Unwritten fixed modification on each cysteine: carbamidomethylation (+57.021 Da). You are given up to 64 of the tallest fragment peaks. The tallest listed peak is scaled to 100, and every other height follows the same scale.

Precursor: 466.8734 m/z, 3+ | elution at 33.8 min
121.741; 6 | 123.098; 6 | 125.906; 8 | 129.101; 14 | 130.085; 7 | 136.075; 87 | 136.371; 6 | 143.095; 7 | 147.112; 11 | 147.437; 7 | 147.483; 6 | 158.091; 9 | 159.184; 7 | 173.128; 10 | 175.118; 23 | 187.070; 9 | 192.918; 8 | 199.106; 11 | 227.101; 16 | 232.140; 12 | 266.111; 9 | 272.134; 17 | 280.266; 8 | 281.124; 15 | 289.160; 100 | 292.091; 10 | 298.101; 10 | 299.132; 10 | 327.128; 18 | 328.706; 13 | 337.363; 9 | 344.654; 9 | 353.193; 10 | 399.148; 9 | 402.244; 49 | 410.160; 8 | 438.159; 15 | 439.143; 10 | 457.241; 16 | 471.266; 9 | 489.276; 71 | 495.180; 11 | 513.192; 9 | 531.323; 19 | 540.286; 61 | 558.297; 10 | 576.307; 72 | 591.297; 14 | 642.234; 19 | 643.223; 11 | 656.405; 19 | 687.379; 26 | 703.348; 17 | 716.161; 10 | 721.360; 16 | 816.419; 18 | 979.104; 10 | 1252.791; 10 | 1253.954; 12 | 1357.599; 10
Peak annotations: y1 = 175.118, y2 = 232.140, y3 = 289.160, y4 = 402.244, y5 = 489.276, y6 = 576.307, y1-NH3 = 158.091, y3-NH3 = 272.134, y5-H2O = 471.266, y6-H2O = 558.297, y7-H2O = 721.360, b3-H2O = 327.128, b5-H2O = 513.192, b6-H2O = 642.234, b6-NH3 = 643.223, internal-EG = 187.070, Imm-Y = 136.075
Candidate sequences:
  ENTEGEYSSLGGR (secure, 99%)
Matched intensity: 51%
Bond coverage: 6 of 12
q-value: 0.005
Precursor neutral mass: 1397.598 Da

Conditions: Enzyme used for proteolysis: trypsin. Measured on Orbitrap Fusion Lumos (HCD).